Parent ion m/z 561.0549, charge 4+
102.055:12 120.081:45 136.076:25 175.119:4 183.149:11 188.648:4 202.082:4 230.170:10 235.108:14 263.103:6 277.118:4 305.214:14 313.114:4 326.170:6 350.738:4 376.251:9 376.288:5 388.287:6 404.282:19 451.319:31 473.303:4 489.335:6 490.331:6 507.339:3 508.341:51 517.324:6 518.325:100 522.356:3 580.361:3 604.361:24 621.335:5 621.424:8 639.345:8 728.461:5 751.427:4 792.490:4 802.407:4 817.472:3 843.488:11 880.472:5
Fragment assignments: 451.319 -> y1 +K[+304.2071]; 508.341 -> y2 +G; 621.424 -> y3 +L; 792.490 -> y5 +GN; 404.282 -> b1 +[+304.2071]-V; 518.325 -> b2 +N; 728.461 -> b4 +PI; 843.488 -> b5 +D; 376.288 -> a1; 490.331 -> a2; 202.082 -> internal NS; 235.108 -> internal DF-CO; 263.103 -> internal DF; 277.118 -> internal FE; 326.170 -> internal PID; 102.055 -> immonium E; 120.081 -> immonium F; 305.214 -> intact tag
Match: [+304.2071]-VNPIDFENSEGNLGK[+304.2071] [secure]
Chemical formula: C86[13C]14H159N21[15N]4O32; Error: -1.3 ppm; Bond coverage: 8 of 14; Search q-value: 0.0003; Order not fixed by the main ion series: P3-I4, F6-E10, G11-N12

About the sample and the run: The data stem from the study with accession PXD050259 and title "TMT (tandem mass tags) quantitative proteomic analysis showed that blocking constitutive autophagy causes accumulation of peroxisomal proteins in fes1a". In terms of species, the sample is from Arabidopsis thaliana. Recorded for this sample: material: seedlings; medium: MS solid medium. The protease here was trypsin. Spectra from Q Exactive HF, fragmentation method HCD.